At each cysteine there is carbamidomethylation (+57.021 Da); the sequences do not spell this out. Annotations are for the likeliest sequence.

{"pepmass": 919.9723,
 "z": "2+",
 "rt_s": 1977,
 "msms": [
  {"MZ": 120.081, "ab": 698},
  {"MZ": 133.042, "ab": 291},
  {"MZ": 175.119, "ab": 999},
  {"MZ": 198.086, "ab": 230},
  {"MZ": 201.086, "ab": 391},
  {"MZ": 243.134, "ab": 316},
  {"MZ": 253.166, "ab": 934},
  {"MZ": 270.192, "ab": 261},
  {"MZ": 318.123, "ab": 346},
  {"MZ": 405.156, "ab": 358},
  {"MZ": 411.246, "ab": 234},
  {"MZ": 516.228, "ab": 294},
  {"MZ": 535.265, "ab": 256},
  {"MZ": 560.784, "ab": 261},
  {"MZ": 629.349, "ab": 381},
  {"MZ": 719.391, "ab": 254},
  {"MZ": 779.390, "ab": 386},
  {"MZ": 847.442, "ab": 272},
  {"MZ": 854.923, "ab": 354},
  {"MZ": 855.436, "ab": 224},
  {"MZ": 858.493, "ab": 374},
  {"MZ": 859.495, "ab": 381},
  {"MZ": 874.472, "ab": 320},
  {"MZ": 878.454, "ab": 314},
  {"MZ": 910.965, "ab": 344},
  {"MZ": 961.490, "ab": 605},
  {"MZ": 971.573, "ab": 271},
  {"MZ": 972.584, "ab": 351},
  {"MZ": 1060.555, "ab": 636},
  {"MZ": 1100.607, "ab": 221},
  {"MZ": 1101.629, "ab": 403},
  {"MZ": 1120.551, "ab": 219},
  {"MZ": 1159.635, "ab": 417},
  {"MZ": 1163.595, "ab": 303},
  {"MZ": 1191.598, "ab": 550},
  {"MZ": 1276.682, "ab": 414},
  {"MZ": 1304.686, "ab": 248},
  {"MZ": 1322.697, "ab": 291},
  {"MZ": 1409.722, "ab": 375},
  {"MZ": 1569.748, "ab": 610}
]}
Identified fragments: 175.119 -> y1 +R, 535.265 -> y4 +LSC, 719.391 -> y6 +AI, 847.442 -> y7 +Q, 961.490 -> y8 +N, 1060.555 -> y9 +V, 1159.635 -> y10 +V, 1322.697 -> y11 +Y, 1409.722 -> y12 +S, 1569.748 -> y13 +C, 270.192 -> b2 +LR, 779.390 -> b6, 878.454 -> b7 +V, 1120.551 -> b9 +NQ, 560.784 -> b9(2+), 1191.598 -> b10 +A, 1304.686 -> b11 +I, 318.123 -> y2-NH3, 405.156 -> y3-NH3, 854.923 -> y14-NH3(2+), 253.166 -> b2-NH3, 1163.595 -> a10, 1276.682 -> a11, 910.965 -> prec-H2O(2+), 133.042 -> imm C(cam)
Proposed peptide: LRCSYVVNQAILSCR
Assignment confidence: 99%
Precursor error: +0.5 ppm
Share of listed intensity explained: 67%
Stretches of unproven order: L1-R2, L12-C14

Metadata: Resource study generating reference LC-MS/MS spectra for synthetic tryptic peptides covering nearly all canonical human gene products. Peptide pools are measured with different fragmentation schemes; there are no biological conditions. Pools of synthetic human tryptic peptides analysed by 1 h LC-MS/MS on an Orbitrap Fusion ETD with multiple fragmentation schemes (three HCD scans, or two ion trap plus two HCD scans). Conditions of this sample: run type: standard. Peptides were fragmented with HCD. No biological sample was used; the peptides were synthesised.